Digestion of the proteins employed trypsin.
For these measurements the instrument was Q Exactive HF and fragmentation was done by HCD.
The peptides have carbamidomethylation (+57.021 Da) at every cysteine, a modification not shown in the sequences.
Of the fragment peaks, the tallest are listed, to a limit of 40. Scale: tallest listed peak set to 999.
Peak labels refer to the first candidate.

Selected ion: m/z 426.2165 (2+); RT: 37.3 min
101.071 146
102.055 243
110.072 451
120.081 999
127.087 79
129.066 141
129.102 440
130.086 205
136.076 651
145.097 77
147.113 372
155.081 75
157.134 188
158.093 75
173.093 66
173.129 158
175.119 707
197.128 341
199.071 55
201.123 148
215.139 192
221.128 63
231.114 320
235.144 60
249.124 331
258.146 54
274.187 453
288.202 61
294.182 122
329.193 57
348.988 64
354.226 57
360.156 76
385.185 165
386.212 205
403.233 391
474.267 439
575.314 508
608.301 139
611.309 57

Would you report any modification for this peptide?
No.

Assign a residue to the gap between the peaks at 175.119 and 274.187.
A difference of 99.068 is observed; it matches valine (V), residue mass 99.068.

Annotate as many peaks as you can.
- y1 +R, 175.119
- y2 +V, 274.187
- y3 +E, 403.233
- y4 +A, 474.267
- y5 +T, 575.314
- y1-17, 158.093
- b3-18, 360.156
- a1, 102.055
- a2, 249.124
- TA-28 internal, 145.097
- TA-18 internal, 155.081
- TA internal, 173.093
- immonium F, 120.081

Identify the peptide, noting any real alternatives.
{"EFTAEVR": "98%"}

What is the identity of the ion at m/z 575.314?
The peak at m/z 575.314 is assigned to y5, which represents the last 5 residues (TAEVR), charge 1+.

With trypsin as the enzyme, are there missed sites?
There are none.

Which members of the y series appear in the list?
y1, y2, y3, y4 and y5.